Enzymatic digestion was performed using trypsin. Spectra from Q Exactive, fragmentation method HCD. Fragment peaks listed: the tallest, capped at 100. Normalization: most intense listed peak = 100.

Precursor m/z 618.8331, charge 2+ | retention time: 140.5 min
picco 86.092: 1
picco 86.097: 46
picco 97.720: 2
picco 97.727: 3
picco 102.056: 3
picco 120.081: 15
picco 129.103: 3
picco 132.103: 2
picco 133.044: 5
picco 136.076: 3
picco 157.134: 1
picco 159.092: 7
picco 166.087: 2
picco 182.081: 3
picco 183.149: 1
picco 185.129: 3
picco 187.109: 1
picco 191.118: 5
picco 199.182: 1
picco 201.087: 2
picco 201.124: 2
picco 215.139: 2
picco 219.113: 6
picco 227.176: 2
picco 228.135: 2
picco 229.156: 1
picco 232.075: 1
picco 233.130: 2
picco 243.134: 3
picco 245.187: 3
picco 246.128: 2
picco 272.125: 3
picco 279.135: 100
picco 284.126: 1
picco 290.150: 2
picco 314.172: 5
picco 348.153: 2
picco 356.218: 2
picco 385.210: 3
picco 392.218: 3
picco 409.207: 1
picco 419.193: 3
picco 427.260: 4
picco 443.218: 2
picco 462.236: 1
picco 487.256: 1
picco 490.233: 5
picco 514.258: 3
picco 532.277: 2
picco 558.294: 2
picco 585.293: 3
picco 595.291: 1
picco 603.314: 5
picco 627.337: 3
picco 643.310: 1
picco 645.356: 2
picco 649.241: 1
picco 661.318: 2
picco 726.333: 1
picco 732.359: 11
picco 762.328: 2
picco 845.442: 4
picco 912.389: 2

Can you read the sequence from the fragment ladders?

Precursor record: m/z 618.8331 | charge 2+ | neutral mass 1235.652 Da.

y series, read from the C-terminus, starting from water plus a proton (19.018):
y1 182.081: +163.063 = Y
y2 279.135: +97.054 = P
y3 392.218: +113.083 = L/I
MH+ minus the last y ion: 844.44 = a gap that this step does not resolve

b fragments, read from the N-terminus, starting with one proton (1.007):
b2 219.113: +218.106 = possibly A + F
b3 290.150: +71.037 = A
b4 419.193: +129.043 = E
b5 490.233: +71.040 = A
b6 603.314: +113.081 = L/I
b7 732.359: +129.045 = E
b8 845.442: +113.083 = L/I
How far from the last b ion to MH+ minus water? 373.21 = a gap that this step does not resolve

Result: [218.106 Da]AEALELLPY, incomplete where a mass is shown. L is written for L/I.

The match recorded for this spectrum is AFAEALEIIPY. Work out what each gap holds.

AF accounts for the 218.106 gap (calc. 218.106).
The whole peptide comes to 1235.644 Da, against 1235.652 measured.

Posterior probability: 0.99
Assignments:
imm L/I	86.097
imm E	102.056
imm F	120.081
imm Y	136.076
AL-28 internal	157.134
y1	182.081
AL internal	185.129
a2	191.118
II-28 internal	199.182
AE internal	201.087
LE-28 internal	215.139
b2	219.113
II internal	227.176
LE internal	243.134
AEA internal	272.125
y2	279.135
b3	290.150
EAL internal	314.172
FAE internal	348.153
LEI internal	356.218
AEAL internal	385.210
y3	392.218
b4	419.193
EALE internal	443.218
a5	462.236
b5	490.233
b6	603.314
b7	732.359
b8	845.442